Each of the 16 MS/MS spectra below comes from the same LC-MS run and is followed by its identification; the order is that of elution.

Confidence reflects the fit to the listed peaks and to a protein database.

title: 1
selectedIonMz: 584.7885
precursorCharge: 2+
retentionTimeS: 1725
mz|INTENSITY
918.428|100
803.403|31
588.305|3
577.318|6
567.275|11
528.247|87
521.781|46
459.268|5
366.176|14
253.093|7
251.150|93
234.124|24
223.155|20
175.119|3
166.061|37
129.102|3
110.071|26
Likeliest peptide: LHDSQEAVNR
Conf.: near certain
Modifications: none; Matched intensity: 75%; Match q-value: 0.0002
Fragment assignments:
y1 +R: 175.119
y4 +AVN: 459.268
y5 +E: 588.305
y7 +SQ: 803.403
y8 +D: 918.428
y9 2+ +H: 528.247
b2 +LH: 251.150
b3 +D: 366.176
a2: 223.155
internal HD: 253.093
immonium H: 110.071

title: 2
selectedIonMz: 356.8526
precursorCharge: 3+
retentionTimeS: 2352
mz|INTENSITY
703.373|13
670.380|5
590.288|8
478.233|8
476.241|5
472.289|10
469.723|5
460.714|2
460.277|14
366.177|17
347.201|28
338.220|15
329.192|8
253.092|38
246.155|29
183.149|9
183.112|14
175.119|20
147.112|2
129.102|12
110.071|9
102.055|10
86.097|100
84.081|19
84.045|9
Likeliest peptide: LDHLNETAR
Conf.: near certain
Modifications: none; Matched intensity: 75%; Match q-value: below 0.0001
Fragment assignments:
y1 +R: 175.119
y2 +A: 246.155
y3 +T: 347.201
y4 +E: 476.241
y5 +N: 590.288
y6 +L: 703.373
y8 2+ +DH: 478.233
b3 +LDH: 366.177
y3-H2O: 329.192
y8-NH3 2+: 469.723
internal DH: 253.092
immonium E-H2O: 84.045
immonium L/I: 86.097
immonium E: 102.055
immonium H: 110.071

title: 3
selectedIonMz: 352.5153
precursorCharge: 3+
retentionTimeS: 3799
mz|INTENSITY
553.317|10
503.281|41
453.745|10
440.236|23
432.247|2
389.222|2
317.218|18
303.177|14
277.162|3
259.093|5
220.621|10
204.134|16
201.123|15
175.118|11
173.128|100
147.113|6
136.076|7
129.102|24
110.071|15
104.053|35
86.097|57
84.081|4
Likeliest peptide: MEELLHQR
Conf.: near certain
Modifications: none; Matched intensity: 45%; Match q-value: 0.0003
Fragment assignments:
y1 +R: 175.118
y2 +Q: 303.177
y3 +H: 440.236
y3 2+: 220.621
y4 +L: 553.317
y4 2+: 277.162
y6-H2O 2+: 389.222
y7-H2O 2+: 453.745
internal EE: 259.093
immonium L/I: 86.097
immonium M: 104.053
immonium H: 110.071

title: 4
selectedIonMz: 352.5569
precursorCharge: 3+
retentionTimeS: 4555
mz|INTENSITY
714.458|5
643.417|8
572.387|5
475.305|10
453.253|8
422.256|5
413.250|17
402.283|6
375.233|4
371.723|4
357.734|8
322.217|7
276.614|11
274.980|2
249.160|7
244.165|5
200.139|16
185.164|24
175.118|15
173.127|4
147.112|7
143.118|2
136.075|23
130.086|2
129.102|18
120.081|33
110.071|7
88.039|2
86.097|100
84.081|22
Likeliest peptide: VIEAAGLKVR
Conf.: near certain
Modifications: none; Matched intensity: 57%; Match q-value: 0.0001
Fragment assignments:
y1 +R: 175.118
y3 +KV: 402.283
y5 +GL: 572.387
y6 +A: 643.417
y6 2+: 322.217
y7 +A: 714.458
y7 2+: 357.734
y8 2+ +E: 422.256
y8-H2O 2+: 413.250
a2: 185.164
immonium K-NH3: 84.081
immonium L/I: 86.097

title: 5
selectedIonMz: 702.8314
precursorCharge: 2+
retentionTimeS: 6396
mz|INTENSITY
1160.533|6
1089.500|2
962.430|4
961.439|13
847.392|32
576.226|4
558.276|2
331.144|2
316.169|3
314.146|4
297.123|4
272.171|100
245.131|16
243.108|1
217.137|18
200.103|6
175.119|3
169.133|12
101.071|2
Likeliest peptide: LMAQNPSEFDPR
Conf.: near certain
Modifications: none; Matched intensity: 91%; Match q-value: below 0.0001
Fragment assignments:
y1 +R: 175.119
y2 +P: 272.171
y7: 847.392
y8 +N: 961.439
y9 +Q: 1089.500
y10 +A: 1160.533
b2 +LM: 245.131
b3 +A: 316.169
b5 +QN: 558.276
a2: 217.137
internal AQ: 200.103
internal QN: 243.108
internal AQN: 314.146
internal MAQ: 331.144
internal PSEFD: 576.226
immonium Q: 101.071

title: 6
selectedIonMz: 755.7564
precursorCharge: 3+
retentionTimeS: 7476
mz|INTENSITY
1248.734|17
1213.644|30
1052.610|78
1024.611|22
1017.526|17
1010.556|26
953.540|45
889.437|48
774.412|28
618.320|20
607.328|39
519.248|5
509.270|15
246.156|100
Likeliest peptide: VLIREDLNVPVKDGVVASDAR
Conf.: very likely
Modifications: none; Matched intensity: 100%; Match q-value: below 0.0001
Fragment assignments:
y2 +AR: 246.156
y5 +ASD: 519.248
y6 +V: 618.320
y8 +GV: 774.412
y9 +D: 889.437
y10 +K: 1017.526
y10 2+: 509.270
y12 +PV: 1213.644
y12 2+: 607.328
b8: 953.540
b9 +V: 1052.610
b11 +PV: 1248.734
b19 2+: 1010.556
a9: 1024.611

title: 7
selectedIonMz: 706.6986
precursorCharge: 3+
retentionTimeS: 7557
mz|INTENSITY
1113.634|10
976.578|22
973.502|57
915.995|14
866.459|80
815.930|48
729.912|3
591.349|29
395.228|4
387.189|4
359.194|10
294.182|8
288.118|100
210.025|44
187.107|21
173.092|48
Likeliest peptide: TADVTGDLTMHGVTKPVTFK
Conf.: near certain
Modifications: none; Matched intensity: 87%; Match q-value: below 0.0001
Fragment assignments:
y2 +FK: 294.182
y3 +T: 395.228
y5 +PV: 591.349
y9: 976.578
y10 +H: 1113.634
y13 2+ +LTM: 729.912
y15 2+ +GD: 815.930
y16 2+ +T: 866.459
y17 2+ +V: 915.995
y18 2+ +D: 973.502
b2 +TA: 173.092
b3 +D: 288.118
b4 +V: 387.189
a4: 359.194

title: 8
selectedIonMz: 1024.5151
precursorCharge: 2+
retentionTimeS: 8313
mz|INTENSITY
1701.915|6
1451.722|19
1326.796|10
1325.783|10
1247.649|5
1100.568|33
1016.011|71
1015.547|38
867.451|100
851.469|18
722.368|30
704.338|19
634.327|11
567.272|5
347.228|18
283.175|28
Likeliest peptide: QADPGKGFFPLSVHYQEK
Conf.: very likely
Modifications: none; Matched intensity: 67%; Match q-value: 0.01
Fragment assignments:
y4: 567.272
y5 +H: 704.338
y9: 1100.568
y10 +F: 1247.649
y12 +GF: 1451.722
y15 2+ +PGK: 867.451
prec-NH3 2+: 1016.011
internal PGK: 283.175

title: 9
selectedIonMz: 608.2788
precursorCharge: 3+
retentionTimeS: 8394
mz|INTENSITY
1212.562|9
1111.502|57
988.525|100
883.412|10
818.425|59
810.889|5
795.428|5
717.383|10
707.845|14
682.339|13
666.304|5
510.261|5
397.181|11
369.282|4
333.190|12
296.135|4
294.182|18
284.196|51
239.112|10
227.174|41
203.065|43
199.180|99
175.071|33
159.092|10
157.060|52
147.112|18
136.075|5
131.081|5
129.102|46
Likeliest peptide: SDLSAHTPMMQQYWK
Conf.: very likely
Modifications: none; Matched intensity: 34%; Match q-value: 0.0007
Fragment assignments:
y1 +K: 147.112
y2 +W: 333.190
y6: 883.412
y8 +PM: 1111.502
y13 2+: 810.889
b2 +SD: 203.065
y1-H2O: 129.102
y10-H2O 2+: 666.304
a2: 175.071
internal SAH: 296.135
internal SAHT: 397.181
immonium Y: 136.075
immonium W: 159.092

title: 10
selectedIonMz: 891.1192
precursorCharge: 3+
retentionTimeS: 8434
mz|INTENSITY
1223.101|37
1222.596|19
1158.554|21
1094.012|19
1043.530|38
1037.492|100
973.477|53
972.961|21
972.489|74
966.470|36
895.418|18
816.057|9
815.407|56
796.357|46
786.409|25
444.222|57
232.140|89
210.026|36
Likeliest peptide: VKKELEGYLTDNTHAWTLQPDGR
Conf.: very likely
Modifications: none; Matched intensity: 66%; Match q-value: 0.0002
Fragment assignments:
y2 +GR: 232.140
y4 +PD: 444.222
y7 +TLQ: 786.409
y8 +W: 972.489
y9 +A: 1043.530
y17 2+: 972.961
y18 2+ +E: 1037.492
y19 2+ +L: 1094.012
y20 2+ +E: 1158.554
y21 2+ +K: 1222.596
y21 2+ isotope: 1223.101

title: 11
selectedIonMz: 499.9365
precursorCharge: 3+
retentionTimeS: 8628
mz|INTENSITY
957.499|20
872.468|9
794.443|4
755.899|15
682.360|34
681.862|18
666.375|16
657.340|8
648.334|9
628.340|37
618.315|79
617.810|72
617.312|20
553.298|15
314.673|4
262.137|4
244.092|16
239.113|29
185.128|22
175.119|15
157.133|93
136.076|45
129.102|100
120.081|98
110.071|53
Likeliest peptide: ALENLYQIYKDK
Conf.: near certain
Modifications: none; Matched intensity: 40%; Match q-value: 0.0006
Fragment assignments:
y2 +DK: 262.137
y4 +YK: 553.298
y5 +I: 666.375
y6 +Q: 794.443
y7 +Y: 957.499
y10 2+ +ENL: 657.340
b2 +AL: 185.128
y1-H2O: 129.102
y10-H2O 2+: 648.334
a2: 157.133
immonium Y: 136.076

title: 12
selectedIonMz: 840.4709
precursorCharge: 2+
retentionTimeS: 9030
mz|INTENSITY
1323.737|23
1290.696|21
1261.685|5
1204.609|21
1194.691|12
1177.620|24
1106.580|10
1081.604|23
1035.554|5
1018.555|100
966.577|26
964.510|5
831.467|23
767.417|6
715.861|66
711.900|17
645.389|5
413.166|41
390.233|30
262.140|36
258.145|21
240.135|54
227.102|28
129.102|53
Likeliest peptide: GTVVELDHLAAAIKDK
Conf.: near certain
Modifications: none; Matched intensity: 60%; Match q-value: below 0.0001
Fragment assignments:
y2 +DK: 262.140
y3 +K: 390.233
y6 +AAI: 645.389
y9 +HLA: 966.577
y10 +D: 1081.604
y11 +L: 1194.691
y12 +E: 1323.737
y13 2+ +V: 711.900
b3 +GTV: 258.145
b9: 964.510
b10 +A: 1035.554
b11 +A: 1106.580
b12 +A: 1177.620
b13 +I: 1290.696
b15 2+ +KD: 767.417
y1-H2O: 129.102
b3-H2O: 240.135
prec-H2O 2+: 831.467

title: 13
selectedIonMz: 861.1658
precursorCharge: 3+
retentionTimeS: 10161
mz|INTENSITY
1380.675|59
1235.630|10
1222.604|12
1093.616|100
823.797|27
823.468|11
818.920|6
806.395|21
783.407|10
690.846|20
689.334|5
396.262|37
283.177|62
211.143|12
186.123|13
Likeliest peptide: LPGKPLLLIAGKPMVQHVWEQAR
Conf.: very likely
Modifications: none; Matched intensity: 90%; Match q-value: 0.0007
Fragment assignments:
y5: 689.334
y11: 1380.675
y11 2+: 690.846
y13 2+ +GK: 783.407
y14 2+ +A: 818.920
y19 2+: 1093.616
y22 3+ +PGK: 823.468
b2 +LP: 211.143
b4 +GK: 396.262
internal GK: 186.123
internal PGK: 283.177
y22 3+ isotope: 823.797

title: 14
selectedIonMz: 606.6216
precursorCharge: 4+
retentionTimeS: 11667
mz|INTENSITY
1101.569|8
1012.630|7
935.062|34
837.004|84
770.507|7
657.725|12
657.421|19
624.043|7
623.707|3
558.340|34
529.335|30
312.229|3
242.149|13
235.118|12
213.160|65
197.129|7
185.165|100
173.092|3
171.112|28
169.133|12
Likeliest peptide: LVVAATPVPHAEILELIKPTLAK
Conf.: very likely
Modifications: none; Matched intensity: 96%; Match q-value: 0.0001
Fragment assignments:
y5: 529.335
y6 +K: 657.421
y7 +I: 770.507
y9 +EL: 1012.630
y15 2+: 837.004
y15 3+: 558.340
y17 2+ +PV: 935.062
y17 3+: 623.707
b2 +LV: 213.160
b3 +V: 312.229
a2: 185.165
internal PV-CO: 169.133
internal VA: 171.112
internal AT: 173.092
internal PV: 197.129
internal PH: 235.118
internal VAA: 242.149
y17 3+ isotope: 624.043

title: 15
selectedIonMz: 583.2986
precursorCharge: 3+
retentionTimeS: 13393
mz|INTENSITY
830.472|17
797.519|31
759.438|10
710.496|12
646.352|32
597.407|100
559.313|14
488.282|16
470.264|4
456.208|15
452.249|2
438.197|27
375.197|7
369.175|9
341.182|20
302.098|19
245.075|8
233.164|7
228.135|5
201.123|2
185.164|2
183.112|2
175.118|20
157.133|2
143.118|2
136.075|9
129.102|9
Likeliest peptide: DGELFAEGVALSAIAER
Conf.: near certain
Modifications: none; Matched intensity: 34%; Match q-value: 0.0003
Fragment assignments:
y1 +R: 175.118
y3 +AE: 375.197
y4 +I: 488.282
y5 +A: 559.313
y6 +S: 646.352
y7 +L: 759.438
y8 +A: 830.472
b3 +DGE: 302.098
internal GVA: 228.135

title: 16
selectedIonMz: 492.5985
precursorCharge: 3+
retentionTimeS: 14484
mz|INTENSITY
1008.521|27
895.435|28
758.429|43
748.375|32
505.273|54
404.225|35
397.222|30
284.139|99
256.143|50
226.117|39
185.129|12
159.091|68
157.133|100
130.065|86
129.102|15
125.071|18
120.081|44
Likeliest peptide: AIPWIFGWTQTR
Conf.: near certain
Modifications: none; Matched intensity: 74%; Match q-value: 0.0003
Fragment assignments:
y3 +QTR: 404.225
y4 +T: 505.273
y6 +GW: 748.375
y7 +F: 895.435
y8 +I: 1008.521
b2 +AI: 185.129
a2: 157.133
internal PW-CO: 256.143
internal PW: 284.139
internal IPW: 397.222
immonium F: 120.081
immonium W: 159.091

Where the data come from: Sample organism: Pseudomonas putida KT2440. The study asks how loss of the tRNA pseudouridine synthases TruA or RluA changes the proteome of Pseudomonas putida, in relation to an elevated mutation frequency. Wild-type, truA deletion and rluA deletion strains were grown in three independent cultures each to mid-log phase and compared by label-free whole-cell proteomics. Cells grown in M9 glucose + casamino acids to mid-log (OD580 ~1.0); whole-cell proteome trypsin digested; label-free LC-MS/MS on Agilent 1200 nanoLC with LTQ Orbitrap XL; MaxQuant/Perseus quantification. Experimental condition: strain: PaW85 (KT2440 isogenic); material: whole cells; genotype: rluA deletion; medium: M9 glucose + casamino acids; time: mid-log phase. The enzyme used for digestion was trypsin. Analysis was carried out on LTQ Orbitrap XL.